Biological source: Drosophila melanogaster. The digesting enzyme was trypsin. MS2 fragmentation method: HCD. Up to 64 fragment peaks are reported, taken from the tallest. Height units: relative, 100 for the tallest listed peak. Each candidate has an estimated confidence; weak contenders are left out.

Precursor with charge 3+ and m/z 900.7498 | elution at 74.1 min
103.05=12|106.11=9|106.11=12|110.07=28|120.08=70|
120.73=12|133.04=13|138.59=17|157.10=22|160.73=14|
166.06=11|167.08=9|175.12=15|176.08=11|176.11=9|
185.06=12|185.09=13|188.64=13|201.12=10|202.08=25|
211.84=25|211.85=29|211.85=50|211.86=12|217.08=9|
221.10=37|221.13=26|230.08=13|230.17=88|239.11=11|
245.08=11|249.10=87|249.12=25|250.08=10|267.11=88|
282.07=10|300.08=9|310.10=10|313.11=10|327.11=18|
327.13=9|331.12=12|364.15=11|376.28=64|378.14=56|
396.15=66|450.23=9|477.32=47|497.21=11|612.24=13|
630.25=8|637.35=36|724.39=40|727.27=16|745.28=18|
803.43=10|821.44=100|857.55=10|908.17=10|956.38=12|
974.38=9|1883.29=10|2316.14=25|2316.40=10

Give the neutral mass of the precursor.
The expression (m/z − 1.00728) × 3 evaluates to 2699.228 Da.

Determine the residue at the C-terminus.
Lysine, K.

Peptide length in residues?
Peptide length = 21 residues.

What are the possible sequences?
EHEFSDQTFTDNSDIIPSC[+57.0215]TK[+229.1629]
Confidence in the match: 0.99

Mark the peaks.
376.28 [y1 +K[+229.1629]] | 188.64 [y1(2+)] | 477.32 [y2 +T] | 637.35 [y3 +C[+57.0215]] | 724.39 [y4 +S] | 821.44 [y5 +P] | 267.11 [b2 +EH] | 396.15 [b3 +E] | 630.25 [b5 +FS] | 745.28 [b6 +D] | 974.38 [b8 +QT] | 803.43 [y5-18] | 249.10 [b2-18] | 378.14 [b3-18] | 612.24 [b5-18] | 727.27 [b6-18] | 956.38 [b8-18] | 239.11 [a2] | 157.10 [int. PS-28] | 167.08 [int. PS-18] | 185.09 [int. PS] | 202.08 [int. NS] | 217.08 [int. TD] | 221.13 [int. TF-28] | 230.08 [int. DN] | 249.12 [int. TF] | 313.11 [int. SDQ-18] | 331.12 [int. SDQ] | 364.15 [int. EFS] | 110.07 [imm H] | 120.08 [imm F] | 133.04 [imm C(cam)] | 230.17 [cleaved tag]

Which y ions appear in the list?
y1, y2, y3, y4 and y5.